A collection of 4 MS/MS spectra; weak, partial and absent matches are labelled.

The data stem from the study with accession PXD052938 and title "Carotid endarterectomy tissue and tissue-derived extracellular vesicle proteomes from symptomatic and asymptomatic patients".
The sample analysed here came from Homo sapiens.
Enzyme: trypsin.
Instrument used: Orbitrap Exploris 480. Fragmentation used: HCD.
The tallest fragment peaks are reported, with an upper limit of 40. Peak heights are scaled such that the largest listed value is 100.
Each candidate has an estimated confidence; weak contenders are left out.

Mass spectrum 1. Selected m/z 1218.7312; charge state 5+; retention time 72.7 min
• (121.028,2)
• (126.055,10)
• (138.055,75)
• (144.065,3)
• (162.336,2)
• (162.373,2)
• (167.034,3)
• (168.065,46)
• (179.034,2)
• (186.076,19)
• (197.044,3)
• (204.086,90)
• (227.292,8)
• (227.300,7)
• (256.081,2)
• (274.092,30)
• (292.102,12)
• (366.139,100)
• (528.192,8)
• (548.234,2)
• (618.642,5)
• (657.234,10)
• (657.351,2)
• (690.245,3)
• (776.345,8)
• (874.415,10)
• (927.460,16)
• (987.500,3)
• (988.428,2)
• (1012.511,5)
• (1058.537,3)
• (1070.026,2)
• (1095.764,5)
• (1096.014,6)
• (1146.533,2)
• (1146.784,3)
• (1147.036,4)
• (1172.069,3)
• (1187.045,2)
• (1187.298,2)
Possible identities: no peptide assigned

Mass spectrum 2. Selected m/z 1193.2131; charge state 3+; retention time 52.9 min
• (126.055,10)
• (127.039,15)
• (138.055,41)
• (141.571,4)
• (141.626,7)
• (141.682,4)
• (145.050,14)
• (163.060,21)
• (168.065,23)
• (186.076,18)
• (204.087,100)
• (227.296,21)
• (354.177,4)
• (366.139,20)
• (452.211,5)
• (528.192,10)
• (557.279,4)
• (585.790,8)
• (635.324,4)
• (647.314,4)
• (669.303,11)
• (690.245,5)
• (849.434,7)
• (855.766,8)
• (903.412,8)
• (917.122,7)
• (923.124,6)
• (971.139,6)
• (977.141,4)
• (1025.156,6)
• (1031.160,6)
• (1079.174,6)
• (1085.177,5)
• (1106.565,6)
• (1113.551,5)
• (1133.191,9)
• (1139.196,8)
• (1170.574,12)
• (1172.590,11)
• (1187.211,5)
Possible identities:
* QPQPN(+1216.42)VSELVVGPLPHPSYM(+15.99)R	strong, 90%
Modified residues: an N-glycan of composition HexNAc2Hex5 on N5 and oxidation on M20
Chemical formula: C151H241N31O66S
Intensity explained: 64%
Cleavages seen: 7 of 20
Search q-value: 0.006
Fragment ions: 138.055: ox HexNAc fragment | 168.065: ox HexNAc-2H2O | 186.076: ox HexNAc-H2O | 204.087: ox HexNAc | 354.177: b3 | 366.139: ox HexHexNAc | 452.211: y7++ | 528.192: ox Hex2HexNAc | 557.279: y9++ | 585.790: y10++ | 635.324: y11++ | 647.314: b6-NH3 | 669.303: y5 | 849.434: y15++ | 903.412: y7 | 923.124: Y2+++ | 977.141: Y3+++ | 1031.160: Y4+++ | 1085.177: Y5+++ | 1113.551: y9 | 1170.574: y10

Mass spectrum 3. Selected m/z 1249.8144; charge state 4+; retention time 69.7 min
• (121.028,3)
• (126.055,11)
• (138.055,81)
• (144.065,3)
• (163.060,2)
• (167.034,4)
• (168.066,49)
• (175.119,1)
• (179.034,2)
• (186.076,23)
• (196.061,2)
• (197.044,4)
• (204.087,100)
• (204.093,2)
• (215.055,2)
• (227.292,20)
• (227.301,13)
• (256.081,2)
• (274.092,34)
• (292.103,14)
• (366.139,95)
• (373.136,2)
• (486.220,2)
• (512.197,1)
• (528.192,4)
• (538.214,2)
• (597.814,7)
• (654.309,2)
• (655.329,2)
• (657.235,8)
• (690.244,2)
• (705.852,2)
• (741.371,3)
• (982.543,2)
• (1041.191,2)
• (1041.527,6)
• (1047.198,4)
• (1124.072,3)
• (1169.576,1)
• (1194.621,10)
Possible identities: unknown

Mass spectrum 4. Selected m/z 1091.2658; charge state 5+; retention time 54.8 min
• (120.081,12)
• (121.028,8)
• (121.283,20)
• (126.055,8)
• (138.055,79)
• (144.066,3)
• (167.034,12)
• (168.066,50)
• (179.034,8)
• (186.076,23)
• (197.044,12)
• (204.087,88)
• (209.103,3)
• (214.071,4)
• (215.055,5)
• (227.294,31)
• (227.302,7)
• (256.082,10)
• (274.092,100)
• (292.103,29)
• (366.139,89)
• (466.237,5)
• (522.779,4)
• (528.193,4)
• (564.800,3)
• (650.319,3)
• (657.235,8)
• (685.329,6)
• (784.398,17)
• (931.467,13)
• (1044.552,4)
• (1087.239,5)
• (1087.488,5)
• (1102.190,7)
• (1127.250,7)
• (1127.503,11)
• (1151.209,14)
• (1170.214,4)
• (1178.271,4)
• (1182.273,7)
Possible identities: unidentified